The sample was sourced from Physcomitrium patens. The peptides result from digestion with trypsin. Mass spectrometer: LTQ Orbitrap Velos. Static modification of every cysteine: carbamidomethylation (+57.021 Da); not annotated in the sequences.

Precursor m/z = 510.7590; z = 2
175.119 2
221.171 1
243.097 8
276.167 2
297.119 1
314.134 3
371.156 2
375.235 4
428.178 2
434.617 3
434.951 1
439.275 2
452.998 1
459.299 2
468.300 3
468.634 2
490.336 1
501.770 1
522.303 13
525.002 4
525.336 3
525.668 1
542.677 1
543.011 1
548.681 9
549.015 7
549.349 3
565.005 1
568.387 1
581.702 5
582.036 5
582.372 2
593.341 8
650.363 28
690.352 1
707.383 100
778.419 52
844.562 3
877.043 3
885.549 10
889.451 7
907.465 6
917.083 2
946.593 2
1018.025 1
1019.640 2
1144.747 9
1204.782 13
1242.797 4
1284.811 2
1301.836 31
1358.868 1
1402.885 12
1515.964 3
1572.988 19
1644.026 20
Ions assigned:
* 175.12 = y1 +R
* 276.17 = y2 +T
* 375.24 = y3 +V
* 522.30 = y4 +F
* 593.34 = y5 +A
* 650.36 = y6 +G
* 707.38 = y7 +G
* 778.42 = y8 +A
* 907.47 = y9 +E
* 243.10 = b2 +[Acetyl]-AE
* 314.13 = b3 +A
* 371.16 = b4 +G
* 428.18 = b5 +G
* 690.35 = y7-NH3
* 889.45 = y9-H2O
Candidate: [Acetyl]-AEAGGAFVTR, 99%
Modifications: acetylation on the N-terminus | Calculated mass: 1019.5036 Da | Error: -0.2 ppm | Matched intensity: 54% | Bond coverage: 9 of 9 | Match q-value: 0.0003 | Residues whose order the peaks leave open: none